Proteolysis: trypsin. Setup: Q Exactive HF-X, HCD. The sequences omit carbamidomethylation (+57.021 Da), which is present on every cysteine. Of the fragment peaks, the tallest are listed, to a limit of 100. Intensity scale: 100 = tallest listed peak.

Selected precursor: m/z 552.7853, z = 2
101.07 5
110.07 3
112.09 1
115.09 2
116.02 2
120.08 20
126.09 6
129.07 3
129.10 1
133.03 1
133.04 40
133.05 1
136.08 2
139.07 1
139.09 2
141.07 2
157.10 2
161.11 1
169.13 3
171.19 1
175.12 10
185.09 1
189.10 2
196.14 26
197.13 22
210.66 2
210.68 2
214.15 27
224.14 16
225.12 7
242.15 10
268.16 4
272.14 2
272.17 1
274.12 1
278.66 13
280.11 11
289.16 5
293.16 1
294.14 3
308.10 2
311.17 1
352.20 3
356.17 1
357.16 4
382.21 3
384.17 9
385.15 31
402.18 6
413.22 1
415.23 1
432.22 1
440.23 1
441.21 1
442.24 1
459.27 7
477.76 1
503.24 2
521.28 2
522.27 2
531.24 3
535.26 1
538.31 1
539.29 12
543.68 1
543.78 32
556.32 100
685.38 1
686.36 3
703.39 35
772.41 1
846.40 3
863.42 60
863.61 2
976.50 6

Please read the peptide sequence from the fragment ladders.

The neutral mass calculated from the precursor m/z 552.7853 and charge 2+ is 1103.556 Da.

Reading from the C-terminal end, the y series starts at water plus a proton (19.018):
y1 175.12: +156.10 = R
y2 289.16: +114.04 = N
y? 459.27: +170.11 = a mass that would fit A + V, or G + L/I
y? 556.32: +97.05 = P
y? 703.39: +147.07 = F
y? 863.42: +160.03 = C(+57.02)
y? 976.50: +113.08 = L/I
Step from the last y ion to MH+: 128.06 = Q

With a proton (1.007) as the starting point, the b ladder from the N-terminus reads:
b2 242.15: +241.14 = a mass that would fit L/I + Q
b3 402.18: +160.03 = C(+57.02)

Combined: QLCFP[gap 170.11]NR. These steps give only the mass of each gap. Leu and Ile weigh the same, so both are written L.

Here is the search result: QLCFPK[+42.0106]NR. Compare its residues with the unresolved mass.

170.11 Da is K[+42.0106], whose residues add up to 170.106.
Calculated mass 1103.555 Da; observed 1103.556 Da.

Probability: 0.99
Explained peaks: a1 = 101.07; imm. R-NH3 = 112.09; imm. F = 120.08; imm. K(ac)-NH3 = 126.09; imm. C(cam) = 133.04; y1 = 175.12; a2 = 214.15; b2-H2O = 224.14; b2-NH3 = 225.12; b2 = 242.15; internal-PK[+42.0106] = 268.16; y2-NH3 = 272.14; internal-LC = 274.12; y4 2+ = 278.66; internal-CF-CO = 280.11; y2 = 289.16; internal-CF = 308.10; y5 2+ = 352.20; internal-PK[+42.0106]N = 382.21; b3-H2O = 384.17; b3-NH3 = 385.15; b3 = 402.18; internal-FPK[+42.0106] = 415.23; y6 2+ = 432.22; y3-NH3 = 442.24; y3 = 459.27; b4-H2O = 531.24; y4-H2O = 538.31; y4-NH3 = 539.29; prec-H2O 2+ = 543.78; y4 = 556.32; y5-NH3 = 686.36; y5 = 703.39; y6-NH3 = 846.40; y6 = 863.42; y7 = 976.50